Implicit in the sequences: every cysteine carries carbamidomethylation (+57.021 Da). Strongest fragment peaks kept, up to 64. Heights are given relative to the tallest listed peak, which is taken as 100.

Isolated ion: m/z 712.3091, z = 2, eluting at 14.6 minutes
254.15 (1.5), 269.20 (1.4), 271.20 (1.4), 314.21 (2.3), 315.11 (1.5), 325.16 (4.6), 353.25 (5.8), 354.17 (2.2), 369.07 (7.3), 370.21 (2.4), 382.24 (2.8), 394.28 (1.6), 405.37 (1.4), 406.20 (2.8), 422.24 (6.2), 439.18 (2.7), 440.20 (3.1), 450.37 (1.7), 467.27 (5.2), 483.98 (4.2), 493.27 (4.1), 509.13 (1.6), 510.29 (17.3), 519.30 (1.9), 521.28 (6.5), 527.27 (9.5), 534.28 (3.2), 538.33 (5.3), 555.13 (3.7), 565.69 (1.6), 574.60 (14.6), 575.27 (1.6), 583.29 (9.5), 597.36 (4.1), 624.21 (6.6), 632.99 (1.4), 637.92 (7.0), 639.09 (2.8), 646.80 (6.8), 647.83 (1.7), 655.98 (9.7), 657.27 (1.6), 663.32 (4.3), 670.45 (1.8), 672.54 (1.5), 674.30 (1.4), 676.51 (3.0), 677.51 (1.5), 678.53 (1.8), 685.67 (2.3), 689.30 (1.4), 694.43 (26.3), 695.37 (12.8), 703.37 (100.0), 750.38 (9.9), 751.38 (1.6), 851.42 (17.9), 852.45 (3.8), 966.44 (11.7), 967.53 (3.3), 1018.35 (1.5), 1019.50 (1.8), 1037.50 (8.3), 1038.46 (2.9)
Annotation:
* 703.37 = parent-H2O++
* 851.42 = y7
* 510.29 = y9-H2O++
* 966.44 = y8
* 750.38 = y6
* 583.29 = y10++
* 1037.50 = y9
* 369.07 = b3-H2O
* 663.32 = y5
* 852.45 = y7 isotope
* 555.13 = b5-H2O
* 967.53 = y8 isotope
* 534.28 = y4
* 440.20 = b4-H2O
* 1038.46 = y9 isotope
* 406.20 = y3
* 751.38 = y6 isotope
* 674.30 = b6
* 269.20 = y2
Matches:
  EEQADTSEQHHI (0.99)
Elemental formula: C57H86N18O25
Monoisotopic mass: 1422.6012 Da
Intensity explained: 53%
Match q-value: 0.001
Protein match: Uracil permease (pyrP, P39766)
Residues: 424-435
Protein's organism: Bacillus subtilis
Order taken from the database: H11-I12

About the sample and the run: Origin (species): Bacillus subtilis subsp. subtilis str. 168. Proteolysis was carried out with trypsin. The method of fragmentation was CID. Fragment m/z values are accurate only to about 0.5.